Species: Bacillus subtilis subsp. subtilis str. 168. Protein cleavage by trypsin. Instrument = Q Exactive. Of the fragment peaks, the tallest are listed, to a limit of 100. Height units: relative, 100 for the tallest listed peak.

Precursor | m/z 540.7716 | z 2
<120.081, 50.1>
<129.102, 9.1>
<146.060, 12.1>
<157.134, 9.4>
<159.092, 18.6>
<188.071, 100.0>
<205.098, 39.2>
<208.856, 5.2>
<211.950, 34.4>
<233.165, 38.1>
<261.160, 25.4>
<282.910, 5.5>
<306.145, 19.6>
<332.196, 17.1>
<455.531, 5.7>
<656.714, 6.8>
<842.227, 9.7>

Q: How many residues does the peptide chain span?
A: Residue count: 9.

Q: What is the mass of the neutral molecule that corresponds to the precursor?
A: Applying (m/z − 1.00728) × 2 yields 1079.529 Da.

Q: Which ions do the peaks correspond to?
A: 120.08 = imm(F), 205.10 = y1, 233.17 = a2, 261.16 = b2, 306.15 = y2, 159.09 = imm(W), 332.20 = b3

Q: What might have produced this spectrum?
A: FLALSDQTW
Probability: 99%

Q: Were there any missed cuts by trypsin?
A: Missed sites: 0.

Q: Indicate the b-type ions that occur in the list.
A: b2 and b3.